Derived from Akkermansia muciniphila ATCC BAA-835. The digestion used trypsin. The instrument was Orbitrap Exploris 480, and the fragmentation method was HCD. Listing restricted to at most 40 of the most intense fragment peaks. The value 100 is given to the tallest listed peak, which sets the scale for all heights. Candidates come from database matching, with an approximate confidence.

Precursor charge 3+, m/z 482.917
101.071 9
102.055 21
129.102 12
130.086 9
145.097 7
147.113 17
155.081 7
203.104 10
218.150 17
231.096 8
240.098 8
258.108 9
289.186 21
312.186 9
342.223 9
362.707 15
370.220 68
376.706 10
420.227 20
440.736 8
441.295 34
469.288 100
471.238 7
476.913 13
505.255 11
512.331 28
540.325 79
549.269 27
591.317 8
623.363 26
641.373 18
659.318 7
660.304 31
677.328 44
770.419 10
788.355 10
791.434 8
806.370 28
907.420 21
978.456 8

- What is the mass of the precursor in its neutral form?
  Applying (m/z − 1.00728) × 3 yields 1445.729 Da.

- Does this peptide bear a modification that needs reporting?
  No reportable modification.

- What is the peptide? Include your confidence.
  RAAAVATEQEMAAK (99%)

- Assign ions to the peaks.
  101.071 → Imm-Q
102.055 → Imm-E
129.102 → y1-H2O
130.086 → y1-NH3
145.097 → y3++
147.113 → y1
203.104 → int. TE-CO
218.150 → y2
231.096 → int. TE
240.098 → int. EQ-H2O
258.108 → int. EQ
289.186 → y3
312.186 → b7-H2O++
342.223 → a4
370.220 → b4
376.706 → b8-H2O++
420.227 → y4
440.736 → b9-H2O++
441.295 → a5
469.288 → b5
476.913 → p-H2O+++
505.255 → b10-H2O++
512.331 → a6
540.325 → b6
549.269 → y5
623.363 → b7-H2O
641.373 → b7
659.318 → y6-H2O
660.304 → y6-NH3
677.328 → y6
770.419 → b8
788.355 → y7-H2O
806.370 → y7
907.420 → y8
978.456 → y9

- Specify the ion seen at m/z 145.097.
  The ion y3++ accounts for m/z 145.097: the last 3 residues (AAK), charge 2+.

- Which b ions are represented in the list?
  b4, b5, b6, b7 and b8.

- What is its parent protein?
  Flotillin-like protein FloA (floA, B2UQ16), residues 276 to 289.

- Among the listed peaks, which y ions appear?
  y1, y2, y3, y4, y5, y6, y7, y8 and y9.